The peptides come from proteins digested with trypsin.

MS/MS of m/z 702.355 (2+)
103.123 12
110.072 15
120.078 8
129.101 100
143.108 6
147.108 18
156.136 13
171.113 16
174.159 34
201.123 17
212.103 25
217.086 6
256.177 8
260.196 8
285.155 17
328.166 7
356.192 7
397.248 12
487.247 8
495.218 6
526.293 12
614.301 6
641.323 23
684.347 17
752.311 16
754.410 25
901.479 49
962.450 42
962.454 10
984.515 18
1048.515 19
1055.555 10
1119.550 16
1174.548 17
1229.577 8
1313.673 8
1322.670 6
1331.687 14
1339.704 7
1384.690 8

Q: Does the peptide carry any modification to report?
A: Yes, it is modified: oxidation on M5.

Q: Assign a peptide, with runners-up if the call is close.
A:
1. LGNAM(+15.99)FIDEHLK, 0.99

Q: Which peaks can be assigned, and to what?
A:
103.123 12 unknown
110.072 15 immonium H
120.078 8 immonium F
129.101 100 y1-H2O
143.108 6 unknown
147.108 18 unknown
156.136 13 unknown
171.113 16 b2
174.159 34 unknown
201.123 17 unknown
212.103 25 unknown
217.086 6 unknown
256.177 8 unknown
260.196 8 y2
285.155 17 b3
328.166 7 unknown
356.192 7 b4
397.248 12 y3
487.247 8 unknown
495.218 6 internal IDEH
526.293 12 y4
614.301 6 unknown
641.323 23 y5
684.347 17 unknown
752.311 16 unknown
754.410 25 y6
901.479 49 y7
962.450 42 unknown
962.454 10 unknown
984.515 18 y8-CH4SO
1048.515 19 y8
1055.555 10 y9-CH4SO
1119.550 16 y9
1174.548 17 unknown
1229.577 8 unknown
1313.673 8 unknown
1322.670 6 unknown
1331.687 14 unknown
1339.704 7 unknown
1384.690 8 unknown

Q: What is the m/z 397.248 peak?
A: The ion y3 accounts for m/z 397.248: the last 3 residues (HLK), charge 1+.